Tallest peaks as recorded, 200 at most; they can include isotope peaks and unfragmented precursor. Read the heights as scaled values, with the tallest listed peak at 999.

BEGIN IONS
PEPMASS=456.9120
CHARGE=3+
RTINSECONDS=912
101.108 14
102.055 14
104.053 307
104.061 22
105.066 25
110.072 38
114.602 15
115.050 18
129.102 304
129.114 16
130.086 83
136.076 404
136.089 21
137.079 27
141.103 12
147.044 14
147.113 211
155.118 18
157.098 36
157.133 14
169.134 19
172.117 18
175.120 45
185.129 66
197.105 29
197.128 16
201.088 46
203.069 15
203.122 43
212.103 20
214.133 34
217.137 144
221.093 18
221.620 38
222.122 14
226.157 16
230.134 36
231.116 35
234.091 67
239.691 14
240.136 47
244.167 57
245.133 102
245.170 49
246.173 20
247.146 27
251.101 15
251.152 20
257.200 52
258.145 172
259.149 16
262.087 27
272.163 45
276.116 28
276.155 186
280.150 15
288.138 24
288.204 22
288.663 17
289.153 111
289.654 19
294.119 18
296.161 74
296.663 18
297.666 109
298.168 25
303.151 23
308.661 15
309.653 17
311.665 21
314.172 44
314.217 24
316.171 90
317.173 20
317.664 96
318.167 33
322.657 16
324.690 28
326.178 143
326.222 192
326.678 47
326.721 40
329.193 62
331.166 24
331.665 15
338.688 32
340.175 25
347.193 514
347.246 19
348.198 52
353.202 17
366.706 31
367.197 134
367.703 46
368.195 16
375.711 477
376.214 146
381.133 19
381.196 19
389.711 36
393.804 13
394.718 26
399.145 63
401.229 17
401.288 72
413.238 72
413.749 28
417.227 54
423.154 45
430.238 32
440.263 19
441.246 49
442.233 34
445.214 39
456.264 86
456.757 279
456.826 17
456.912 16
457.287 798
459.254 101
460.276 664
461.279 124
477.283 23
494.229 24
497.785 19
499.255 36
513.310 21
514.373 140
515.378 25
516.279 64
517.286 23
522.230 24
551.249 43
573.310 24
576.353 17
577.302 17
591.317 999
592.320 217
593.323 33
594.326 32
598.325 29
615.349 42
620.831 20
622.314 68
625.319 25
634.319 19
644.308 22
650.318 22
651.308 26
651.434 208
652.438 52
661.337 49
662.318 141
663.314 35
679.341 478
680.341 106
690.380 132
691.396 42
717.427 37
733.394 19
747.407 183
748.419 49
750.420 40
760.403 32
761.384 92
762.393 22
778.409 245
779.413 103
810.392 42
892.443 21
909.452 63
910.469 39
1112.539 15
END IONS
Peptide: KKSDYGVMLAEK (prob. 99%)
Chemical formula: C60H101N15O19S
Monoisotopic mass: 1367.7119 Da
Intensity explained: 59%
Bonds covered: 9 of 11
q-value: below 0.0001
Neutral mass: 1367.714 Da
Identified fragments: 101.108 a1, 102.055 E immonium, 104.053 M immonium, 129.102 b2^2, 130.086 y1-NH3, 136.076 Y immonium, 137.079 Y immonium iso1, 147.113 y1, 157.098 internal GV, 157.133 internal LA-CO, 185.129 internal LA, 201.088 internal AE, 203.122 internal VM-CO, 217.137 internal ML-CO, 221.093 internal YG, 221.620 b4-NH3^2, 222.122 b4-NH3^2 iso1, 230.134 b4^2, 231.116 internal VM, 245.133 internal ML, 257.200 b2, 258.145 y2-H2O, 259.149 y2-H2O iso1, 276.155 y2, 288.138 internal GVM, 296.161 y5^2, 296.663 y5^2 iso1, 303.151 b5-NH3^2, 311.665 b5^2, 314.172 internal LAE, 316.171 internal MLA, 317.173 internal MLA iso1, 326.222 b3-H2O, 331.166 b6-H2O^2, 331.665 b6-H2O^2 iso1, 340.175 b6^2, 347.193 y3, 348.198 y3 iso1, 381.196 b7-NH3^2, 389.711 b7^2, 423.154 internal SDYG, 441.246 b4-H2O, 442.233 b4-NH3, 445.214 internal MLAE, 456.912 p^3, 459.254 b4, 460.276 y4, 461.279 y4 iso1, 573.310 y5-H2O, 591.317 y5, 592.320 y5 iso1, 593.323 y5 iso2, 594.326 a5, 622.314 b5, 661.337 b6-H2O, 662.318 b6-NH3, 679.341 b6, 680.341 b6 iso1, 690.380 y6, 747.407 y7, 750.420 a7, 760.403 b7-H2O, 761.384 b7-NH3, 762.393 b7-NH3 iso1, 778.409 b7, 779.413 b7 iso1, 909.452 b8, 910.469 y8, 1112.539 y10

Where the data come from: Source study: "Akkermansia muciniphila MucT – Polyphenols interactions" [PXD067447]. Derived from Akkermansia muciniphila ATCC BAA-835. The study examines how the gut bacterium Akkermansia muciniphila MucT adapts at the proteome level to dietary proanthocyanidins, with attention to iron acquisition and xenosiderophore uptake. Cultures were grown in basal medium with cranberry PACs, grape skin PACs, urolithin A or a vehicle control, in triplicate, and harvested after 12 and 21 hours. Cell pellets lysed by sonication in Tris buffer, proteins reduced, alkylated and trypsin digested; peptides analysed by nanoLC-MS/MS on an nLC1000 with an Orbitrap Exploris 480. Experimental condition: strain: MucT (ATCC BAA-835); material: cells; medium: basal medium; treatment: vehicle control; time: 12 h. The sample was digested using trypsin. Instrument: Orbitrap Exploris 480, HCD.